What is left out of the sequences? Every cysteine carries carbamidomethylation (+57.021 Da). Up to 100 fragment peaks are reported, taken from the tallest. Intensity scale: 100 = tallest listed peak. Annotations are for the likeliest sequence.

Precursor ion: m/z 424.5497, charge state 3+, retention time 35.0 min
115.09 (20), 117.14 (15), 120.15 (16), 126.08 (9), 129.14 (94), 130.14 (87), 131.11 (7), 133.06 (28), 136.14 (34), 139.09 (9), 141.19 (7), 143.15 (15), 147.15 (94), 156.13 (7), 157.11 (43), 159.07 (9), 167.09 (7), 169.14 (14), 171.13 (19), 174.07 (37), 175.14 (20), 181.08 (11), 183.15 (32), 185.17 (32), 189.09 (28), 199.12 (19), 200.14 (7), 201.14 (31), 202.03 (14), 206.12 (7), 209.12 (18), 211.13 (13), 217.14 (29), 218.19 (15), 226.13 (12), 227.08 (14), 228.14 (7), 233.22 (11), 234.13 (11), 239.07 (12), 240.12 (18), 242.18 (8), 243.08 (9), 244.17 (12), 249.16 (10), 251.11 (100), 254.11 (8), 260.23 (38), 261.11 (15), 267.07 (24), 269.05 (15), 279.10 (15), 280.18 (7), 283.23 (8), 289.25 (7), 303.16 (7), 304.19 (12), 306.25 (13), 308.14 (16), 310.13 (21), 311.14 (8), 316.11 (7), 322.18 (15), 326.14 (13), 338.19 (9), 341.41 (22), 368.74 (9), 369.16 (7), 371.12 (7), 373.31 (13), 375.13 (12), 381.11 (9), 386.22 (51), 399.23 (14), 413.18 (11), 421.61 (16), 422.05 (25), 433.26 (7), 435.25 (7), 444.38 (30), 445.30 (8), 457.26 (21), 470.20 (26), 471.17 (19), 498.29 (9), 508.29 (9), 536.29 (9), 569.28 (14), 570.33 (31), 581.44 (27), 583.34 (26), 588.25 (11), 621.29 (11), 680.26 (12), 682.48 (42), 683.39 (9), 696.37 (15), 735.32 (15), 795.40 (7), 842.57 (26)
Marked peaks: y1+ +K (147.15); y2+ +L (260.23); y3+ +L (373.31); y4+ +A (444.38); y5+ +H (581.44); y6+ +T (682.48); y7+ +C (842.57); y7++ (422.05); y1-H2O+ (129.14); a2+ (174.07); a3+ (303.16); y4+ 13C (445.30); y6+ 13C (683.39)
Best candidate: NSEVCTHALLK
Assignment confidence: 99%
Close rivals: -
Elemental formula: C53H90N16O18S
Calculated mass: 1270.6340 Da
Matched intensity: 23%
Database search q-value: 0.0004
Protein match: PSI-F (AB1Y20_001392, A0AB34KCF5)
Protein positions: 131-141
Protein's organism: Prymnesium parvum
Stretches of unproven order: N1-V4

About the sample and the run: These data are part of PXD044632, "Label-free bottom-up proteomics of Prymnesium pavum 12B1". Origin (species): Prymnesium parvum. The sample: strain: 12B1; material: lyophilized cell pellet; extract: tryptic peptides (urea/SDS lysate). Proteins were digested with trypsin. Instrument = Orbitrap Fusion; fragmentation = HCD. Expect fragment mass errors of up to 0.5 m/z.